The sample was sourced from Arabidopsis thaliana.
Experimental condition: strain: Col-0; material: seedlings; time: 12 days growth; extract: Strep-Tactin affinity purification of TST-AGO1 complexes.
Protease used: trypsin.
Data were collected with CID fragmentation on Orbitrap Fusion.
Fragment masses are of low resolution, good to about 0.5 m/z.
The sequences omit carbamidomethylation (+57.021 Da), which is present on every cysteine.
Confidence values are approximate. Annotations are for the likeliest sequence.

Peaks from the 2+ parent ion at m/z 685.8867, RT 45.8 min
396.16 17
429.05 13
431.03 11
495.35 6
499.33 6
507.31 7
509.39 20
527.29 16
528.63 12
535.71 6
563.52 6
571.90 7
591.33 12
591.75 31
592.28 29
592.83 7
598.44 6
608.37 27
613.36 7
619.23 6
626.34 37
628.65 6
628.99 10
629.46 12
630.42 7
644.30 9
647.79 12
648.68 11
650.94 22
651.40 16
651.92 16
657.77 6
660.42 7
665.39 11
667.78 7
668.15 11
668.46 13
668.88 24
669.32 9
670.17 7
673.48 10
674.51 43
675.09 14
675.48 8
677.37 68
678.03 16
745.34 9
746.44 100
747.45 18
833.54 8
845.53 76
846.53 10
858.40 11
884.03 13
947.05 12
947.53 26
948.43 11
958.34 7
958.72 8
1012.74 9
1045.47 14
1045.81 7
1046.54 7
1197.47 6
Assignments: 591.75 = y12(2+) | 668.46 = y6-H2O | 677.37 = p-H2O(2+) | 1012.74 = y10
Match: STLGPSAANLQLAK
Est. probability: 0.70
Observed mass: 1369.759 Da